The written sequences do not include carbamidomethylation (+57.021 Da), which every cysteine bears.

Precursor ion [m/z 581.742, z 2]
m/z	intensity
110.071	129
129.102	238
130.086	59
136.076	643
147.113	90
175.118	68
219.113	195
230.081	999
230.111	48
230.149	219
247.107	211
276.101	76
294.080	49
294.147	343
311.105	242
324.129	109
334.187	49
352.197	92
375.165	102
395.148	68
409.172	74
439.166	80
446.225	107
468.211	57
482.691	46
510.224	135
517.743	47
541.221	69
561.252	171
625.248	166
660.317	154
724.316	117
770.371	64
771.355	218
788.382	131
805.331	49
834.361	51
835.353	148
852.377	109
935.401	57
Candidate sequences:
1. YM(+15.99)QVDTDM(+15.99)K, near certain
Modified residues: oxidation on M2 and oxidation on M8
Cleavages seen: 7 of 8
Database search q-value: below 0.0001
Explained peaks: 129.102 (y1-18), 130.086 (y1-17), 136.076 (Imm-Y), 147.113 (y1), 230.149 (y2-64), 247.107 (b2-64), 294.147 (y2), 311.105 (b2), 375.165 (b3-64), 409.172 (y3), 439.166 (b3), 446.225 (y4-64), 510.224 (y4), 561.252 (y5-64), 625.248 (y5), 660.317 (y6-64), 724.316 (y6), 805.331 (b7-64), 834.361 (y7-18), 835.353 (y7-17), 852.377 (y7)

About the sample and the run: Proteolysis: trypsin. Setup: Q Exactive, HCD.